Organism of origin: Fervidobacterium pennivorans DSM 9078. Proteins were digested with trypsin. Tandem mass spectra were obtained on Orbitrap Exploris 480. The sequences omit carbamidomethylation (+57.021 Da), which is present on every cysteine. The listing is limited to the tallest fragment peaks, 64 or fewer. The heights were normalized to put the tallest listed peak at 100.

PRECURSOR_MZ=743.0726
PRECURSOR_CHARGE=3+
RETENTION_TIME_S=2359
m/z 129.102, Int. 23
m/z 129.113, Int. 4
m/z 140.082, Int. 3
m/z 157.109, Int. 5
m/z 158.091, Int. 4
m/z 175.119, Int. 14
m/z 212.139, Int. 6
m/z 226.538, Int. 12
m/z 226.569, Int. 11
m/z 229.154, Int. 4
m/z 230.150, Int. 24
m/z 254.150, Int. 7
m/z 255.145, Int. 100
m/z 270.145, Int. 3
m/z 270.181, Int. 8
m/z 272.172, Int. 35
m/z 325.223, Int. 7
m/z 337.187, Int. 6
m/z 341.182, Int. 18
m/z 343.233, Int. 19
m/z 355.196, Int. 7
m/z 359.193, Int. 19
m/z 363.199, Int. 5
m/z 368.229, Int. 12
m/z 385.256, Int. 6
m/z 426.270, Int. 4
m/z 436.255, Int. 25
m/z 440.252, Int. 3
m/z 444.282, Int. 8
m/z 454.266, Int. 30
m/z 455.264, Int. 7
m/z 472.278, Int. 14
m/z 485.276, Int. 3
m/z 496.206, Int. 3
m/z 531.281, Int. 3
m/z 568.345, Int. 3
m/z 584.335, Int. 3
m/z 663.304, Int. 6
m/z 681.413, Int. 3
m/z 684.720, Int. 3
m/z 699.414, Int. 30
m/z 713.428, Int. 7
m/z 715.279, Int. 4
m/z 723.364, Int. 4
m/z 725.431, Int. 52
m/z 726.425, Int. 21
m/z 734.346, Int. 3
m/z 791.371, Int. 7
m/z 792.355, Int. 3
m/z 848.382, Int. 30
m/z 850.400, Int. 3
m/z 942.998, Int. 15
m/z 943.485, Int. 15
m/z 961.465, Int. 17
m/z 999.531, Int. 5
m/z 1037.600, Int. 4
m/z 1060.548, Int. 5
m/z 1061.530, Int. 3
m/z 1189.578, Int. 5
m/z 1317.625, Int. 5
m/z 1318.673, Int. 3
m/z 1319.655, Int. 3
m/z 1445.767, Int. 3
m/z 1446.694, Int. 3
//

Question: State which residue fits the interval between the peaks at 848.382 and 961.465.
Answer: The residue matching the gap of 113.083 is leucine or isoleucine (L/I), residue mass 113.084.

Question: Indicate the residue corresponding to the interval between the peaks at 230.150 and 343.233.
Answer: The gap comes to 113.083. The residue that fits is leucine or isoleucine (L/I), residue mass 113.084.

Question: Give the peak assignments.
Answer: 175.12 [y1] | 363.20 [y3] | 663.30 [y6] | 734.35 [y7] | 791.37 [y8] | 848.38 [y9] | 961.47 [y10] | 1060.55 [y11] | 1189.58 [y12] | 1317.63 [y13] | 723.36 [y14^2] | 943.00 [y18^2] | 999.53 [y19^2] | 230.15 [b2] | 343.23 [b3] | 584.34 [b10^2] | 157.11 [y1-18] | 158.09 [y1-17] | 212.14 [b2-18] | 325.22 [b3-18] | 681.41 [b12-18^2] | 270.18 [internal-VLG] | 440.25 [internal-PTIQ] | 568.35 [internal-PTIQK] | 129.11 [immonium R]

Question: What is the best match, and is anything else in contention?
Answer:
1) TKLPTIQKQEVLGGAGQDTSR (almost certain, 98%)

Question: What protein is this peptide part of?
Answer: Fibronectin type-III domain-containing protein (Ferpe_1845, H9UEF3), residues 731 to 751.

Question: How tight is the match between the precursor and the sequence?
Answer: The error is -0.4 ppm, given a calculated m/z of 743.0729.

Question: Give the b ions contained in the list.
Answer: b2, b3 and b10.

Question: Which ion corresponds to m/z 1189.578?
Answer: m/z 1189.578: y12, the last 12 residues (EVLGGAGQDTSR), charge 1+.